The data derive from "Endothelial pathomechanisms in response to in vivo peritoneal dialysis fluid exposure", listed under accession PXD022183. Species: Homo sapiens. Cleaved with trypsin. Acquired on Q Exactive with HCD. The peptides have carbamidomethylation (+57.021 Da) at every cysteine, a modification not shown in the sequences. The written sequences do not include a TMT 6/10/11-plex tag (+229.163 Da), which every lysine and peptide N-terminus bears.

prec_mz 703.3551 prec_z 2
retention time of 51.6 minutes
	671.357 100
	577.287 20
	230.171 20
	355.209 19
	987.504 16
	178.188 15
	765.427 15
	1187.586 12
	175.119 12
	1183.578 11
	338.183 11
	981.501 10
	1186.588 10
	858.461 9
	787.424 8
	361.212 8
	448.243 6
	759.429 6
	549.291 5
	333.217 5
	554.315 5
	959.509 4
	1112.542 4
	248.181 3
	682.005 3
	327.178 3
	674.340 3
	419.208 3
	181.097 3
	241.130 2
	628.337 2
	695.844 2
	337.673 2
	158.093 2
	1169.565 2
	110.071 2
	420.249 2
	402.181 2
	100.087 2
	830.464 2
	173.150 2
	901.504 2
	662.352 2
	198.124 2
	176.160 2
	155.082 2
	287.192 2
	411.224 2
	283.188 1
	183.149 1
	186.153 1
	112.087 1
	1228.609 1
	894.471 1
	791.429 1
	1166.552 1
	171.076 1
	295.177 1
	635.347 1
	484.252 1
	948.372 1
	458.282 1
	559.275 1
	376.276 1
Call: MSEPIAEPM[+15.9949]R, near certain, 99%
Modified residues: oxidation on M9 | Elemental formula: C56[13C]4H101N14[15N]O19S2 | Theoretical neutral mass: 1404.6944 Da | Precursor error: +0.9 ppm | Share of listed intensity explained: 70% | Backbone bonds with an ion: 8 of 9 | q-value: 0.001 | Protein match: Hormone-sensitive lipase (LIPE, Q05469) | Precursor neutral mass: 1404.696 Da
Matched peaks: {"y1": 175.119, "y3": 419.208, "b1": 361.212, "b2": 448.243, "b3": 577.287, "b4": 674.340, "b5": 787.424, "b6": 858.461, "b7": 987.504, "y1-NH3": 158.093, "y3-CH4SO": 355.209, "y3-NH3": 402.181, "y4-CH4SO": 484.252, "y7-CH4SO": 765.427, "y8-CH4SO": 894.471, "y9-CH4SO": 981.501, "b3-H2O": 559.275, "a1": 333.217, "a2": 420.249, "a3": 549.291, "a5": 759.429, "a6": 830.464, "a7": 959.509, "parent-CH4SO 2+": 671.357, "internal EPIA": 411.224, "immonium R-NH3": 112.087, "tag ion": 230.171}